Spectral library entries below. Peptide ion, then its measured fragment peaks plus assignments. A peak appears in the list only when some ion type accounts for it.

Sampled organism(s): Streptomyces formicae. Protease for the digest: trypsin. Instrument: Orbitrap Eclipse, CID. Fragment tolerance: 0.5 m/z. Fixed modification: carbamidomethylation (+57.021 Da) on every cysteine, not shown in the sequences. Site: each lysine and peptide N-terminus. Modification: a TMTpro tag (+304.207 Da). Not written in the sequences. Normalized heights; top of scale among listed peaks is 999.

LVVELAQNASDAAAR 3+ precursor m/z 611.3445
246.18 : 265 [y2+]
317.20 : 180 [y3+]
388.20 : 338 [y4+]
503.33 : 204 [y5+]
517.40 : 234 [b2+]
586.29 : 493 [b8++]
590.30 : 999 [y6+]
616.43 : 167 [b3+]
621.81 : 832 [b9++]
661.36 : 476 [y7+]
662.32 : 260 [y7+ isotope]
723.04 : 340 [b11++]
745.48 : 684 [b4+]
746.45 : 408 [b4+ isotope]
758.86 : 474 [b12++]
775.31 : 587 [y8+]
794.40 : 639 [b13++]
829.92 : 627 [b14++]
858.54 : 239 [b5+]
859.48 : 162 [b5+ isotope]
903.45 : 406 [y9+]
929.58 : 268 [b6+]
Reliability: high

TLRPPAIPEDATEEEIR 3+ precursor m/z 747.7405
288.23 : 206 [y2+]
470.73 : 119 [b6++]
546.32 : 145 [y4+ or y9++]
594.71 : 116 [y10++]
687.33 : 86 [y12++]
698.05 : 922 [b10++]
733.33 : 363 [b11++]
783.88 : 108 [y14++ or b12++]
847.44 : 555 [y7+]
848.90 : 219 [b13++]
912.94 : 285 [b14++]
962.47 : 90 [y8+]
977.46 : 999 [b15++]
1033.97 : 189 [b16++]
1053.66 : 101 [b7+]
1188.52 : 384 [y10+]
1189.60 : 100 [y10+ isotope]
Reliability: high

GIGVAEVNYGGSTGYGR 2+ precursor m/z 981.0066
362.18 : 170 [b1+]
447.30 : 105 [a2+]
475.35 : 292 [b2+]
532.36 : 226 [b3+]
553.26 : 65 [y5+]
603.41 : 146 [a4+]
631.38 : 425 [b4+]
702.45 : 370 [b5+]
754.37 : 277 [y8+]
831.49 : 585 [b6+]
917.36 : 252 [y9+]
930.52 : 308 [b7+]
971.98 : 306 [prec-H2O++]
1031.40 : 423 [y10+]
1032.44 : 71 [y10+ isotope]
1044.59 : 244 [b8+]
1130.48 : 656 [y11+]
1207.65 : 222 [b9+]
1241.44 : 69 [y12-H2O+]
1259.56 : 420 [y12+]
1264.67 : 82 [b10+]
1321.56 : 81 [b11+]
1330.57 : 999 [y13+]
1331.52 : 143 [y13+ isotope]
1408.71 : 79 [b12+]
1429.62 : 229 [y14+]
1486.68 : 861 [y15+]
1487.63 : 190 [y15+ isotope]
1491.75 : 48 [b13-H2O+]
1509.78 : 82 [b13+]
1599.77 : 173 [y16+]
1729.78 : 85 [b15+]
1786.90 : 109 [b16+]
1787.74 : 81 [b16+ isotope]
Reliability: high

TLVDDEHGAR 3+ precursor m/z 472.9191
220.60 : 133 [y4++]
276.11 : 297 [y5-H2O++]
285.08 : 165 [y5++ or y3-H2O+]
303.16 : 301 [y3+]
342.59 : 273 [y6++]
400.24 : 259 [y7++]
406.27 : 69 [b1+]
440.15 : 262 [y4+]
449.69 : 85 [y8++]
466.93 : 652 [prec-H2O+++]
501.29 : 999 [b2-H2O+]
502.28 : 162 [b2-H2O+ isotope]
519.36 : 523 [b2+]
520.33 : 63 [b2+ isotope]
557.79 : 134 [b7++]
569.26 : 72 [y5+]
600.33 : 137 [b3-H2O+]
618.49 : 171 [b3+]
684.29 : 84 [y6+]
733.44 : 256 [b4+]
799.34 : 247 [y7+]
800.26 : 55 [y7+ isotope]
848.46 : 289 [b5+]
977.48 : 108 [b6+]
Reliability: high